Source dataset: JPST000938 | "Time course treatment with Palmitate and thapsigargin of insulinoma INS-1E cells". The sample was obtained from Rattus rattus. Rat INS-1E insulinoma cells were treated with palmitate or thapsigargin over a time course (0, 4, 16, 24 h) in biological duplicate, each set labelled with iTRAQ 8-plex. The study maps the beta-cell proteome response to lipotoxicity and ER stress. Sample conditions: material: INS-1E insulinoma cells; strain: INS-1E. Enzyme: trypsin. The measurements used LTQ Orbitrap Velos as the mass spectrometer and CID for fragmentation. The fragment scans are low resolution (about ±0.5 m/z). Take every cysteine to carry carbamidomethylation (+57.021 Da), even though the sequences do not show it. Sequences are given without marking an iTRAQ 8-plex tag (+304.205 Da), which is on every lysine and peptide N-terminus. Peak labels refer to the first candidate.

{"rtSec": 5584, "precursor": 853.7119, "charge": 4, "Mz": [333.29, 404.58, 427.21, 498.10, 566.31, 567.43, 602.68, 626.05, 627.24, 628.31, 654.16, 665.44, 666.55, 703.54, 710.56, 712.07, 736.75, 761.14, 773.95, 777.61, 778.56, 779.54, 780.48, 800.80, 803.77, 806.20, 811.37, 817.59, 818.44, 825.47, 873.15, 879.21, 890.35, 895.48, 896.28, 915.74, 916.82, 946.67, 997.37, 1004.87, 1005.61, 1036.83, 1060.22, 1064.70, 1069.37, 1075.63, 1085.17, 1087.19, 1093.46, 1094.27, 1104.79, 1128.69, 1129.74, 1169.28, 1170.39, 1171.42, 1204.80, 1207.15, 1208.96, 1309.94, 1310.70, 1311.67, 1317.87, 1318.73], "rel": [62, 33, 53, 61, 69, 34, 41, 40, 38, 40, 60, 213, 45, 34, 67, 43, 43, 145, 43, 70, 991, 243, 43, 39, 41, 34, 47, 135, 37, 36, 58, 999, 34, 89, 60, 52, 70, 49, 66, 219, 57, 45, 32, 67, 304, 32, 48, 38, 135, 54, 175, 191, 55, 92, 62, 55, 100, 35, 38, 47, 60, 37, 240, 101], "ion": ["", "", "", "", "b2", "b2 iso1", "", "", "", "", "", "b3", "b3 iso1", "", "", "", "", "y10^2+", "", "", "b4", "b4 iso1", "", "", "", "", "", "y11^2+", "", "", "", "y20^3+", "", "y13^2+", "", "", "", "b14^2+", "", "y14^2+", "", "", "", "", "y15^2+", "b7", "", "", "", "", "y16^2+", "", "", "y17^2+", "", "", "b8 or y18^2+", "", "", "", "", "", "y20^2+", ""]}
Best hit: NFVIPEAEAEW(diox)VGLTLEEALEKQR, strong, 85%
Formula: C139[13C]14H243N37[15N]2O48
Precursor error: +0.1 ppm
Intensity explained: 62%
Cleavages seen: 10 of 23
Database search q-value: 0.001
Precursor neutral mass: 3410.818 Da
Residues the ladder does not order: N1-F2, P5-A7, V12-G13, T15-R24